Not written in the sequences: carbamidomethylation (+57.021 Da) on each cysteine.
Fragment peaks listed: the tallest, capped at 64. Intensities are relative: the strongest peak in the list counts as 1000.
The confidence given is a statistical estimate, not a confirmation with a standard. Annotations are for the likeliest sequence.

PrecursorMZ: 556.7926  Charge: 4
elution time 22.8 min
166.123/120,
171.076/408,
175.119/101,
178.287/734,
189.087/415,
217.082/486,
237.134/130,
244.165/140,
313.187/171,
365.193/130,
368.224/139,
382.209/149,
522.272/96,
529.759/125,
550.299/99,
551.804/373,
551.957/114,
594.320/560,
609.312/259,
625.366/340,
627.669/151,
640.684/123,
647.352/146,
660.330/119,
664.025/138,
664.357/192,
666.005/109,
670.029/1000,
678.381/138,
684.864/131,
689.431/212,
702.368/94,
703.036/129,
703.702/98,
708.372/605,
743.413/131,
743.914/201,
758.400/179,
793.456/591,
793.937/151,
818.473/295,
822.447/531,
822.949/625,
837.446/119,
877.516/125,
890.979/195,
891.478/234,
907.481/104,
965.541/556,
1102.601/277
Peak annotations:
- a2, 189.087
- b2, 217.082
- internal-VH, 237.134
- internal-AGVH, 365.193
- y9^2+, 551.804
- y16^3+, 594.320
- y19^3+, 670.029
- y6, 689.431
- y20^3+, 708.372
- y13^2+, 743.413
- y13^2+ 13C, 743.914
- y14^2+, 793.937
- y7, 818.473
- y15^2+, 822.447
- y15^2+ 13C, 822.949
- y16^2+, 890.979
- y16^2+ 13C, 891.478
- y8, 965.541
- y9, 1102.601
Best hit: TDAGVHGTGQVVHFETTALRK [almost certain]
Formula: C96H154N30O31
Monoisotopic mass: 2223.1396 Da
Error: +0.7 ppm
Share of listed intensity explained: 56%
Bonds covered: 10 of 20
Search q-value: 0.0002
Protein: tRNA pseudouridine synthase A (truA, P07649)
Residues: 59-79
Residues the ladder does not order: A3-V5, G9-V12, T16-K21

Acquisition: Sampled organism(s): Escherichia coli. The study develops and validates false-discovery-rate estimation for protein-protein interactions identified by crosslinking mass spectrometry in E. coli. In this dataset, complexes affinity-purified from E. coli K12 strains with endogenously SPA-tagged RpoB, NusG or YacL were crosslinked with the photoactivatable crosslinker sulfo-SDA. Crosslinked peptides were separated by size exclusion and acquired per fraction in duplicate injections to map the binding site of YacL on RNA polymerase. Conditions of this sample: run type: fraction series; strain: K12; material: affinity pull-down eluate from cell lysate; genotype: SPA-tagged nusG; treatment: anti-FLAG pull-down, bait NusG; extract: sulfo-SDA crosslinked tryptic peptides, peptide size exclusion fraction; fraction: SEC fraction 08. Proteins were digested with trypsin. Run on Orbitrap Fusion Lumos.